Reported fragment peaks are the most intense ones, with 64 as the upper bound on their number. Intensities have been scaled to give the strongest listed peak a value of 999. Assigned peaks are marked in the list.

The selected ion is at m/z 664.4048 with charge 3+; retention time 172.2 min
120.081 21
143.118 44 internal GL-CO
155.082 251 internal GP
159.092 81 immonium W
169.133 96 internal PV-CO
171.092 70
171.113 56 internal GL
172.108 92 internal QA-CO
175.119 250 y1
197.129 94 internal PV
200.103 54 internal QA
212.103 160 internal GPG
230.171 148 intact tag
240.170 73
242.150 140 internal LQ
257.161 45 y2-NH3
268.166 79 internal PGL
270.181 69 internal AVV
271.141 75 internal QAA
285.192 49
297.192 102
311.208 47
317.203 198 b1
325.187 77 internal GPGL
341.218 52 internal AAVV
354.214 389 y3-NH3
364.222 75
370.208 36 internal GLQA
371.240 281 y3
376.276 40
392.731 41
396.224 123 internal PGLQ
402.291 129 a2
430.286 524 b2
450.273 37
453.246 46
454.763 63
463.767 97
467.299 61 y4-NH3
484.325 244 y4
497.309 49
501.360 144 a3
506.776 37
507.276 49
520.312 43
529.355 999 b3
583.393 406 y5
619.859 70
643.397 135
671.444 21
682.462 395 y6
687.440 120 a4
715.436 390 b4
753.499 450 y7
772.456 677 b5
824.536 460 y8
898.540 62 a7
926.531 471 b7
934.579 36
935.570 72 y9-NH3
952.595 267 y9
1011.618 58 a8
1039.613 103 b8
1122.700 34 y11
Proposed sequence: [+229.1629]-SLVWGPGLQAAVVLPVR, 99%
Elemental formula: C91[13C]4H156N23[15N]O22; Calculated mass: 1990.1931 Da; Matched intensity: 88%; Backbone bonds with an ion: 15 of 16; Precursor neutral mass: 1990.193 Da; Order not shown by the fragments: P15-V16

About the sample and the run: Taxon: Homo sapiens. Recorded for this sample: material: lung tissue; clinical group: never-smoker lung adenocarcinoma without EGFR or ALK alteration; extract: tryptic peptides, high-pH reversed-phase fraction, global proteome; fraction: 4. Proteins were subjected to digestion with trypsin. The mass spectrometer used was Q Exactive, with HCD as the fragmentation method.